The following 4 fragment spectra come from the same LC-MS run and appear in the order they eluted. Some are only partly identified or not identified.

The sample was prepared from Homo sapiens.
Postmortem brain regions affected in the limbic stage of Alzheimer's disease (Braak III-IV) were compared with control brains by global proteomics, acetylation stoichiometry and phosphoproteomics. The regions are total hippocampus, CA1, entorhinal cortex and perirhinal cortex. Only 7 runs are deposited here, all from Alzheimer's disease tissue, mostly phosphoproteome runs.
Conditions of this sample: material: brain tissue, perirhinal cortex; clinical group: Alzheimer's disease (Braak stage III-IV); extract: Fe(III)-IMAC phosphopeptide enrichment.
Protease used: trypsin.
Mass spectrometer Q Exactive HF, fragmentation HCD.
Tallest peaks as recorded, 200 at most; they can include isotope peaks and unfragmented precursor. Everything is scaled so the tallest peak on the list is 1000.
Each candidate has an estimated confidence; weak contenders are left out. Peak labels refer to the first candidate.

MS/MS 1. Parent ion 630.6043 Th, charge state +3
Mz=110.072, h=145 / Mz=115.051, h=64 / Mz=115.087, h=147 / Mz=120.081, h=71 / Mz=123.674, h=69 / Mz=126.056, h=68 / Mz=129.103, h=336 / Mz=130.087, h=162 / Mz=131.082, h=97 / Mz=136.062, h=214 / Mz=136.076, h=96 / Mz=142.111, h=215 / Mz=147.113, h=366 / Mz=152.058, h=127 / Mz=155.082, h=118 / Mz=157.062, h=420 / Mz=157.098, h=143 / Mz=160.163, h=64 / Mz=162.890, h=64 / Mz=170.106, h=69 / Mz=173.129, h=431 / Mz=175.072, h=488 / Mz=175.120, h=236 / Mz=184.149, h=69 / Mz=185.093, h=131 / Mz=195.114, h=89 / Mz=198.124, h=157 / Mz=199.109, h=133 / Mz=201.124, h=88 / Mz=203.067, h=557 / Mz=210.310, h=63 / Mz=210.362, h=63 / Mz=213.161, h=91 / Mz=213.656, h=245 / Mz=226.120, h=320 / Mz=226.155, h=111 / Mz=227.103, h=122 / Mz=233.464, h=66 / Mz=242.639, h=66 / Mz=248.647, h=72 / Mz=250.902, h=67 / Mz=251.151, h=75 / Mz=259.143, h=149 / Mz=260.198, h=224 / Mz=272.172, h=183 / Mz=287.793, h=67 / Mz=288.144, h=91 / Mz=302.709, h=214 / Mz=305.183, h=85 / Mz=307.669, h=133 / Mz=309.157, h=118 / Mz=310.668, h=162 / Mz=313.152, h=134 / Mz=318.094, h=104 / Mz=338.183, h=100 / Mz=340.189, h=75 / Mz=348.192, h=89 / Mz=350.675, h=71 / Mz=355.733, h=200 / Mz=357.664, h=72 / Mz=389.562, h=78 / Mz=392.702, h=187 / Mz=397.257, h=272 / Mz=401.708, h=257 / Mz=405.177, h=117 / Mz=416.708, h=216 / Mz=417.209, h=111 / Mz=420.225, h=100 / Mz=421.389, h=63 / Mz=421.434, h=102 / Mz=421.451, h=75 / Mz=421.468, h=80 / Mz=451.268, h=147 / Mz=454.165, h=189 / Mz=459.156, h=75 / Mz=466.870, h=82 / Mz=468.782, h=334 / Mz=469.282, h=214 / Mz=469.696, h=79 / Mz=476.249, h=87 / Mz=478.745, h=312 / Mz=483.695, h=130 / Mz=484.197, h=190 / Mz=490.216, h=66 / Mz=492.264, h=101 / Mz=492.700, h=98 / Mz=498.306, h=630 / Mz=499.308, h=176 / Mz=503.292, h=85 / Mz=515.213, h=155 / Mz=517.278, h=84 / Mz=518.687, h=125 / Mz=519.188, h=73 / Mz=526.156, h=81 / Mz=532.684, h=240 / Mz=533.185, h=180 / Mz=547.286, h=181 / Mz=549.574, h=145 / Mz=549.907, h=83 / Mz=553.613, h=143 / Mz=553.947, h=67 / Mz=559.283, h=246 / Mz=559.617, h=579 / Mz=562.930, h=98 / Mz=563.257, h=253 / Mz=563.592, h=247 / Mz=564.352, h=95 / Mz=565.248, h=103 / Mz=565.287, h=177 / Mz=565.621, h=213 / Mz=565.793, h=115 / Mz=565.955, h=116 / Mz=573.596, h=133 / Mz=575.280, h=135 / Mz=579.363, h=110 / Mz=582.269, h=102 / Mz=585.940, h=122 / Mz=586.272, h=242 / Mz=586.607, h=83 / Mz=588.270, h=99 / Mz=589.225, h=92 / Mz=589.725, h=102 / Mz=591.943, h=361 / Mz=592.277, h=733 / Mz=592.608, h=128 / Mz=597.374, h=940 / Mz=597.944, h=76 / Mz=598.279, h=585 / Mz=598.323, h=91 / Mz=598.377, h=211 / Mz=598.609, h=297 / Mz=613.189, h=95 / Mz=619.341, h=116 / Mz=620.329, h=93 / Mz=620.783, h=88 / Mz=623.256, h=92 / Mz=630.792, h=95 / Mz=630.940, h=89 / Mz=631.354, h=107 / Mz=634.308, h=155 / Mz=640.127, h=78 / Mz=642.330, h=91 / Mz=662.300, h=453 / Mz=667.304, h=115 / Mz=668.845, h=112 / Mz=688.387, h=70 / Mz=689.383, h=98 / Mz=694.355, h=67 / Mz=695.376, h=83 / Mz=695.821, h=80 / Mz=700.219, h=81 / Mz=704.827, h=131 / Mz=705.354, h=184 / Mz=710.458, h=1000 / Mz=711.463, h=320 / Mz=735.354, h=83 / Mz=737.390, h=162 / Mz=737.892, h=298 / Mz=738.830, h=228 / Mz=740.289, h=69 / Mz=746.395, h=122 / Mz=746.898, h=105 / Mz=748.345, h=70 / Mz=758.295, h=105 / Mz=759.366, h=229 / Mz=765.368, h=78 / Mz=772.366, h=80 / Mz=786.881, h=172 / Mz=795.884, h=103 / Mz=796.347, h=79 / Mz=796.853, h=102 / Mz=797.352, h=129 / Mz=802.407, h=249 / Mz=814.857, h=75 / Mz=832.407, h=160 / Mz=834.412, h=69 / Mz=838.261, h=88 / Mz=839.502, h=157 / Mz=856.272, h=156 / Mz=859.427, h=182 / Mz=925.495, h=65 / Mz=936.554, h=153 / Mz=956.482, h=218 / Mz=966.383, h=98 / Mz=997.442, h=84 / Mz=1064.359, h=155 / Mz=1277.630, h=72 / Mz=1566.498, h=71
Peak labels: 147.11 (y1 +K), 260.20 (y2 +L), 397.26 (y3 +H), 498.31 (y4 +T), 597.37 (y5 +V), 710.46 (y6 +L), 355.73 (y6++), 839.50 (y7 +E), 936.55 (y8 +P), 468.78 (y8++), 203.07 (b2 +SD), 318.09 (b3 +D), 613.19 (b5 +S[+79.9663]K), 700.22 (b6 +S), 526.16 (b9++ +SS[+79.9663]P), 129.10 (y1-H2O), 130.09 (y1-NH3), 579.36 (y5-H2O), 503.29 (y9-H3PO4++), 694.36 (y12-H2O++), 515.21 (b5-H3PO4), 856.27 (b8-H3PO4), 175.07 (a2), 597.94 (p-H3PO4+++), 338.18 (VTH internal), 340.19 (PEL internal), 451.27 (LVTH internal), 110.07 (H immonium), 469.28 (y8++ 13C), 499.31 (y4 13C), 711.46 (y6 13C)
Candidate sequences:
- SDDS[+79.9663]KSSS[+79.9663]PELVTHLK: 30%
- SDDSKS[+79.9663]SS[+79.9663]PELVTHLK: 15%
- SDDS[+79.9663]KSS[+79.9663]SPELVTHLK: 15%
- SDDS[+79.9663]KS[+79.9663]SSPELVTHLK: 15%
Measured neutral mass: 1888.791 Da

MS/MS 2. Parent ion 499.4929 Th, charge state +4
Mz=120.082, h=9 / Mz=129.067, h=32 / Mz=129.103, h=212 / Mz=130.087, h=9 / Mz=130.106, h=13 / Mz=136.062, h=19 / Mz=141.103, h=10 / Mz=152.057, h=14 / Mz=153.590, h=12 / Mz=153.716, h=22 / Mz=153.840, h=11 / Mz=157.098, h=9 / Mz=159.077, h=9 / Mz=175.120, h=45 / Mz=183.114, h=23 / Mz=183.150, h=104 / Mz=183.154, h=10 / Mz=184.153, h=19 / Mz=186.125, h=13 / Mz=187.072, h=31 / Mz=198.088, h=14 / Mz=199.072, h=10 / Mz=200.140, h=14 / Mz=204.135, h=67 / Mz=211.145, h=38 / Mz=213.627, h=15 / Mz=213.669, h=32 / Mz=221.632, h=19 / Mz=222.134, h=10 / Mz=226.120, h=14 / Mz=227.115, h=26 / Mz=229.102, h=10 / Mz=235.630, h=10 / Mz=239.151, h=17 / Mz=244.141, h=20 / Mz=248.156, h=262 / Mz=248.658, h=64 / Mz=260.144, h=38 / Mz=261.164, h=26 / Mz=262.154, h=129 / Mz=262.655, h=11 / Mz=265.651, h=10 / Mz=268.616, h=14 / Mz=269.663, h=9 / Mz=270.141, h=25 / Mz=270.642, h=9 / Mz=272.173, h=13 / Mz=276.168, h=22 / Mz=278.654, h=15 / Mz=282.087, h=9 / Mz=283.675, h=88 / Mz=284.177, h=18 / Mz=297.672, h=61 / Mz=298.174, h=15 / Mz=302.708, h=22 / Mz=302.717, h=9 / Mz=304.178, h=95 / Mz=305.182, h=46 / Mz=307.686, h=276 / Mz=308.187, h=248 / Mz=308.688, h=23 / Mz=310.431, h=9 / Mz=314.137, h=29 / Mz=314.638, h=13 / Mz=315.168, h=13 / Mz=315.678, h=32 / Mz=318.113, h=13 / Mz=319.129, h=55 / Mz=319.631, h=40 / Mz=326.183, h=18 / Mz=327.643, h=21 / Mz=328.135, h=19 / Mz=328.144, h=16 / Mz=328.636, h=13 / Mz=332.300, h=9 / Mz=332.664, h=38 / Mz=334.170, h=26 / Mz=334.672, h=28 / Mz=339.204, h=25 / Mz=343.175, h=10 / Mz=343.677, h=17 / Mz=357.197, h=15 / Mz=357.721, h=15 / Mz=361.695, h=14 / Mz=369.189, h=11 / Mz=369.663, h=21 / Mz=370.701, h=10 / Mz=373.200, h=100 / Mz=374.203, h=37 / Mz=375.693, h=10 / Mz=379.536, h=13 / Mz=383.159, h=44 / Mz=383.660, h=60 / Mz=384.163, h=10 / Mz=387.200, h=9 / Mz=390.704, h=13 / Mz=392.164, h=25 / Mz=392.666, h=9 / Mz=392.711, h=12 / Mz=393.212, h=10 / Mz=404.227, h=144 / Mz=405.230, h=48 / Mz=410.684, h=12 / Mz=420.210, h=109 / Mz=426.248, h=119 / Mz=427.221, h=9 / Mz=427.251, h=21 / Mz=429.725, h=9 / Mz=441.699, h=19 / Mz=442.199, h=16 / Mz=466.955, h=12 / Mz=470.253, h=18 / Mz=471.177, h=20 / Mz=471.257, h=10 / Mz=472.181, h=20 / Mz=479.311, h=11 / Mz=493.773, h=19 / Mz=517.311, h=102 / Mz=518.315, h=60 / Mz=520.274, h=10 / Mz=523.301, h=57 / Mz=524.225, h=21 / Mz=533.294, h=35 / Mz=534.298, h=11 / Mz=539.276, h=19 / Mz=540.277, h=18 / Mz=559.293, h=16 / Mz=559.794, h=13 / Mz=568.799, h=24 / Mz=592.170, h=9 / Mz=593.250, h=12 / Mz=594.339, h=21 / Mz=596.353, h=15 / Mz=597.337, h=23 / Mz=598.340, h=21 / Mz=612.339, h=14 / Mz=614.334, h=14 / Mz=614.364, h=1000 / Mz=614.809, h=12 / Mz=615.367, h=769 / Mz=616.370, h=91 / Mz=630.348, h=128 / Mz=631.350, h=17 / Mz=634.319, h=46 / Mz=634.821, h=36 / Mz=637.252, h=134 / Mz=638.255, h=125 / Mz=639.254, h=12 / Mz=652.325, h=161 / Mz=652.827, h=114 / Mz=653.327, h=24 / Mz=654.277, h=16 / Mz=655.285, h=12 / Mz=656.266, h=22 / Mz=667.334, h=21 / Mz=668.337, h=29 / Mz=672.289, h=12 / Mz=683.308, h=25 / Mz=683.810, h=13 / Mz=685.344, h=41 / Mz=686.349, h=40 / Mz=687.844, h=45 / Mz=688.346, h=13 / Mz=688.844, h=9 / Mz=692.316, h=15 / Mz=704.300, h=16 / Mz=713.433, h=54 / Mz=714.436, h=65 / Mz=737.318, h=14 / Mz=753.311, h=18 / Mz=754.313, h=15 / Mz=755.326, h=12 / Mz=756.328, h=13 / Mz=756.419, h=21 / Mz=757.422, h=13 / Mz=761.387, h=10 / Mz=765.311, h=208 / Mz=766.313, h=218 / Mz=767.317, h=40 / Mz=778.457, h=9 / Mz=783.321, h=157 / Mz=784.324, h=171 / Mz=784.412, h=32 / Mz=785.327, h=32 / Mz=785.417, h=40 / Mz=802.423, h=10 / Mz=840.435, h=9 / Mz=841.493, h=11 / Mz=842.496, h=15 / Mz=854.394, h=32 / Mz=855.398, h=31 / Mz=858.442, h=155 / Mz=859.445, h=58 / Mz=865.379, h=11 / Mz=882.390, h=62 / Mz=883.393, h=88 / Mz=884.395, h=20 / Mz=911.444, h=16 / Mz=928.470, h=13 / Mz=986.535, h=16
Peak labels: 204.14 (y2 +GK), 420.21 (y4 +SE), 533.29 (y5 +L), 630.35 (y6 +P), 315.68 (y6++), 761.39 (y7 +M), 858.44 (y8 +P), 429.73 (y8++), 986.54 (y9 +K), 493.77 (y9++), 559.29 (y10++ +M), 373.20 (y10+++), 652.33 (y12++ +GE), 687.84 (y13++ +A), 244.14 (b2 +SR), 524.23 (b4 +LS[+79.9663]), 692.32 (b6 +PA), 683.31 (b12++), 129.10 (y1-H2O), 130.09 (y1-NH3), 186.13 (y2-H2O), 315.17 (y3-H2O), 612.34 (y6-H2O), 840.44 (y8-H2O), 614.81 (y11-H2O++), 227.12 (b2-NH3), 426.25 (b4-H3PO4), 213.63 (b4-H3PO4++), 523.30 (b5-H3PO4), 262.15 (b5-H3PO4++), 594.34 (b6-H3PO4), 297.67 (b6-H3PO4++), 326.18 (b7-H3PO4++), 390.70 (b8-H3PO4++), 911.44 (b9-H3PO4), 520.27 (b10-H3PO4++), 568.80 (b11-H3PO4++), 634.32 (b12-H3PO4++), 226.12 (PAG internal), 298.17 (PLS internal), 318.11 (GEM internal), 357.20 (MKP internal), 427.22 (PLSE internal), 130.11 (y1-H2O 13C), 262.66 (b5-H3PO4++ 13C), 427.25 (b4-H3PO4 13C), 534.30 (y5 13C), 559.79 (y10++ 13C), 631.35 (y6 13C), 634.82 (b12-H3PO4++ 13C), 652.83 (y12++ 13C), 653.33 (y12++ 13C2), 683.81 (b12++ 13C), 688.35 (y13++ 13C), 688.84 (y13++ 13C2), 859.45 (y8 13C)
Candidate sequences:
- SRLS[+79.9663]PAGEMKPMPLSEGK: 98%
Matched intensity: 24%
Cleavages seen: 12 of 17
Measured neutral mass: 1993.942 Da
Order not shown by the fragments: S1-R2, L3-S4, G7-E8, S15-E16, G17-K18

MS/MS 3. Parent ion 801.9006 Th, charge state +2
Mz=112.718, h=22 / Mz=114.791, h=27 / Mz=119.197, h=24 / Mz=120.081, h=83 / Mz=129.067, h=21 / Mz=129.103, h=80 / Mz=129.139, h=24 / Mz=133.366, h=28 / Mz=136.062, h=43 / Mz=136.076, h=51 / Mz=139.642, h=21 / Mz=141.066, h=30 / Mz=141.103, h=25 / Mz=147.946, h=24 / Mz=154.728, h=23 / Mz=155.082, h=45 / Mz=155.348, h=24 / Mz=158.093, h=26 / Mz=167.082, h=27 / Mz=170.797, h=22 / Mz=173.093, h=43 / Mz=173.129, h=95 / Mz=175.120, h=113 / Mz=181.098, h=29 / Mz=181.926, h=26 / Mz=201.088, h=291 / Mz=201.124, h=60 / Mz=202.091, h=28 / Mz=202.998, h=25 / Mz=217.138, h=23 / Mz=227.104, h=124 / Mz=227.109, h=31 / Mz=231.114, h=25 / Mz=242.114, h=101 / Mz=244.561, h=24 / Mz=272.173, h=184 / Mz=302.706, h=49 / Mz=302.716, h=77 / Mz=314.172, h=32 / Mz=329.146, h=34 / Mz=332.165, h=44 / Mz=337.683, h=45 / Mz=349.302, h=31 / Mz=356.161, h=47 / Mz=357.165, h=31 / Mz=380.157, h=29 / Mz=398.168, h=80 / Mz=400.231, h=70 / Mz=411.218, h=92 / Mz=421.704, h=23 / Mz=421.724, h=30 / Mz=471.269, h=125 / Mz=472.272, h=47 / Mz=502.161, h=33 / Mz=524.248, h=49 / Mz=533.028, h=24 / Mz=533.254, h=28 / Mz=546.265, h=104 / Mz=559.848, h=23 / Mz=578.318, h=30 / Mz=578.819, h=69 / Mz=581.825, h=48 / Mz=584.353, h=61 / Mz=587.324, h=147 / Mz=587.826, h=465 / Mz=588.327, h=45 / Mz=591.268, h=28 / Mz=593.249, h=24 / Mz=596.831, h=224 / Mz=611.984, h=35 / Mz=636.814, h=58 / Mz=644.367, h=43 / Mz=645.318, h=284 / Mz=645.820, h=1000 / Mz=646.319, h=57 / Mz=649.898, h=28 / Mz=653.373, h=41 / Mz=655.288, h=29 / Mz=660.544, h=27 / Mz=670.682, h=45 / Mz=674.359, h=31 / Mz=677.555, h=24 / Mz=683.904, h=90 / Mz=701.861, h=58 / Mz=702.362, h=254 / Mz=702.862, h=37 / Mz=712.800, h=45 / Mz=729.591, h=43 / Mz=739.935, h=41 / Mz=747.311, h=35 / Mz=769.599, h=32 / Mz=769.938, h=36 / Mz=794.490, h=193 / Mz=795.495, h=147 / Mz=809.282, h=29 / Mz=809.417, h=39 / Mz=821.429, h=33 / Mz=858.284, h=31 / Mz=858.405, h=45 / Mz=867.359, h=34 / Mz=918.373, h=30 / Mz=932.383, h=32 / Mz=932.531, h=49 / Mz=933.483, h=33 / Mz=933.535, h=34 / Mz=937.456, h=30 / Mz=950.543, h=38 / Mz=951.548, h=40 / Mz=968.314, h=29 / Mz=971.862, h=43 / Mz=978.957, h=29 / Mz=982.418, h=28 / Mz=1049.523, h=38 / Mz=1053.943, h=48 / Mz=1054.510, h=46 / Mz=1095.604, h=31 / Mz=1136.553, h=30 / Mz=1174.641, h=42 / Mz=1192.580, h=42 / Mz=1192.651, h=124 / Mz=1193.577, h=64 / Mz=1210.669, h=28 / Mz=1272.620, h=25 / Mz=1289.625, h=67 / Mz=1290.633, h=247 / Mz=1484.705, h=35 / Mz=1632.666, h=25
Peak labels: 175.12 (y1 +R), 272.17 (y2 +P), 400.23 (y3 +Q), 471.27 (y4 +A), 584.35 (y5 +L), 794.49 (y7 +PL), 1192.58 (y11), 1289.63 (y12 +P), 645.32 (y12++), 701.86 (y13++ +L), 201.09 (b2 +AE), 314.17 (b3 +L), 158.09 (y1-NH3), 950.54 (y9-H3PO4), 173.09 (a2), 242.11 (PGS internal), 329.15 (PGSS internal), 202.09 (b2 13C), 472.27 (y4 13C), 795.50 (y7 13C), 951.55 (y9-H3PO4 13C)
Candidate sequences:
- AELPGSSS[+79.9663]PLLAQPR: 55%
- AELPGSS[+79.9663]SPLLAQPR: 30%
- AELPGS[+79.9663]SSPLLAQPR: 10%
Measured neutral mass: 1601.787 Da

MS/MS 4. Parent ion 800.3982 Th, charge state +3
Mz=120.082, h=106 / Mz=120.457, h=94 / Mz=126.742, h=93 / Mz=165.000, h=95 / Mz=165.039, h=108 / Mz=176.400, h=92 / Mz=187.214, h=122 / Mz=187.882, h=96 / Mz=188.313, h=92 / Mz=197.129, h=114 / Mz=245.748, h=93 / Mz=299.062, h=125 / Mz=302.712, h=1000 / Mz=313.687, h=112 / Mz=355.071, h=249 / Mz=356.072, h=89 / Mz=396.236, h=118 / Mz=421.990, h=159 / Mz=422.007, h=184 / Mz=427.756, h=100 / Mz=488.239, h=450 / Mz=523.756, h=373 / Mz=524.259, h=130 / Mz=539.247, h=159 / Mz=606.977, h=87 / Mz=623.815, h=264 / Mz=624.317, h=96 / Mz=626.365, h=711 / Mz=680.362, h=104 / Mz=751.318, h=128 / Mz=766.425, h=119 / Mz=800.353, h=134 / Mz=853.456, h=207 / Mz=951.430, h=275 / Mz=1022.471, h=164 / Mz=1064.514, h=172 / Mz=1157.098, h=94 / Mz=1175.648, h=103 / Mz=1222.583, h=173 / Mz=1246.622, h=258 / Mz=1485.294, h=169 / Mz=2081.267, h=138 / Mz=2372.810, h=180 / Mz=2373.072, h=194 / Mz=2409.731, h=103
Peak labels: 626.37 (y6), 313.69 (y6++), 951.43 (y9 +SAS[+79.9663]), 1022.47 (y10 +A), 1222.58 (y12 +SL), 1064.51 (b10), 766.43 (y8-H3PO4), 853.46 (y9-H3PO4), 396.24 (b4-H3PO4), 488.24 (b9-H2O++), 523.76 (b10-H2O++), 1246.62 (b12-H2O), 623.82 (b12-H2O++), 680.36 (b13-H2O++), 524.26 (b10-H2O++ 13C), 624.32 (b12-H2O++ 13C)
Candidate sequences:
- RGS[+79.9663]IPTSLTALSLASAS[+79.9663]PPLSGR: 45%
- RGSIPTS[+79.9663]LTALSLASAS[+79.9663]PPLSGR: 25%
- RGSIPT[+79.9663]SLTALSLASAS[+79.9663]PPLSGR: 10%
- RGSIPTSLT[+79.9663]ALSLASAS[+79.9663]PPLSGR: 10%
Measured neutral mass: 2398.173 Da